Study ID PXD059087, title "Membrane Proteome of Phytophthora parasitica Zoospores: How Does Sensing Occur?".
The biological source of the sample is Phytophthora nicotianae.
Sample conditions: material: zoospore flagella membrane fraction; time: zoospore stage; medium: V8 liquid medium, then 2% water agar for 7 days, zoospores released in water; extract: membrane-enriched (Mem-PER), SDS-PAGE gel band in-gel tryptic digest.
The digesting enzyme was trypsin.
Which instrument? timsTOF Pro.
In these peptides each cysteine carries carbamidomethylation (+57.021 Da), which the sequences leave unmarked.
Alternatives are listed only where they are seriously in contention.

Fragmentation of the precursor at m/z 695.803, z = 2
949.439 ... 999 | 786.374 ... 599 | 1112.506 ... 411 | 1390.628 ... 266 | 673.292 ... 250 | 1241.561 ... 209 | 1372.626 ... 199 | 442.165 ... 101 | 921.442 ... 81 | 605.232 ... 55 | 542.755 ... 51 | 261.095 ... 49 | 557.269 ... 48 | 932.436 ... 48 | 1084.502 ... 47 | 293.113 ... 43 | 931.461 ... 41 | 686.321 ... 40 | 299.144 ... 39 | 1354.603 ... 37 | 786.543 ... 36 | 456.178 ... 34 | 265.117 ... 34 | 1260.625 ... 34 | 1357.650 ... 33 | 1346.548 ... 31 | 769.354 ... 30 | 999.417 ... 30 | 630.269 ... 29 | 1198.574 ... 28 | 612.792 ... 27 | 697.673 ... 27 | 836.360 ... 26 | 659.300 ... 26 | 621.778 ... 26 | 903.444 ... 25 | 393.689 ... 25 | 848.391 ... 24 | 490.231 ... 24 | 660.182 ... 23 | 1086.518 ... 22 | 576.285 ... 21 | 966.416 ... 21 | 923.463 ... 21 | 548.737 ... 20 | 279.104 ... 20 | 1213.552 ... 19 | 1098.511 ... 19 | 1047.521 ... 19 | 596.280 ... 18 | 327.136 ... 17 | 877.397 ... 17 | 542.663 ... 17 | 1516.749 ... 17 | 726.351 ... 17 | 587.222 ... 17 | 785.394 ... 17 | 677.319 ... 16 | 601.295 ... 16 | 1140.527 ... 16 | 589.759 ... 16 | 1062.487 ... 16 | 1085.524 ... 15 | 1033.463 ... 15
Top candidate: TREGNDLYYEM (99%)
Matched intensity: 66%
Source protein: ATP synthase subunit beta (AM587_10013144, W2GK80)
Protein's organism: Phytophthora nicotianae
Observed mass: 1389.591 Da
Peptide ends: one end was not made by the enzyme
Annotated peaks:
949.439 ... 999 [b8] | 786.374 ... 599 [b7] | 1112.506 ... 411 [b9] | 1390.628 ... 266 [none] | 673.292 ... 250 [b6] | 1241.561 ... 209 [b10] | 1372.626 ... 199 [none] | 442.165 ... 101 [y3] | 921.442 ... 81 [a8] | 605.232 ... 55 [y4] | 542.755 ... 51 [none] | 261.095 ... 49 [y2-H2O] | 557.269 ... 48 [none] | 932.436 ... 48 [none] | 1084.502 ... 47 [a9] | 293.113 ... 43 [int(YE)] | 931.461 ... 41 [none] | 686.321 ... 40 [none] | 299.144 ... 39 [none] | 1354.603 ... 37 [none] | 786.543 ... 36 [none] | 456.178 ... 34 [int(YYE)] | 265.117 ... 34 [int(YE-CO)] | 1260.625 ... 34 [none] | 1357.650 ... 33 [none] | 1346.548 ... 31 [none] | 769.354 ... 30 [b7-NH3] | 999.417 ... 30 [none] | 630.269 ... 29 [none] | 1198.574 ... 28 [none] | 612.792 ... 27 [none] | 697.673 ... 27 [none] | 836.360 ... 26 [none] | 659.300 ... 26 [none] | 621.778 ... 26 [none] | 903.444 ... 25 [none] | 393.689 ... 25 [b7++] | 848.391 ... 24 [none] | 490.231 ... 24 [none] | 660.182 ... 23 [none] | 1086.518 ... 22 [none] | 576.285 ... 21 [none] | 966.416 ... 21 [none] | 923.463 ... 21 [none] | 548.737 ... 20 [none] | 279.104 ... 20 [y2] | 1213.552 ... 19 [a10] | 1098.511 ... 19 [none] | 1047.521 ... 19 [none] | 596.280 ... 18 [none] | 327.136 ... 17 [int(YY)] | 877.397 ... 17 [none] | 542.663 ... 17 [none] | 1516.749 ... 17 [none] | 726.351 ... 17 [none] | 587.222 ... 17 [y4-H2O] | 785.394 ... 17 [none] | 677.319 ... 16 [none] | 601.295 ... 16 [none] | 1140.527 ... 16 [none] | 589.759 ... 16 [none] | 1062.487 ... 16 [none] | 1085.524 ... 15 [none] | 1033.463 ... 15 [none]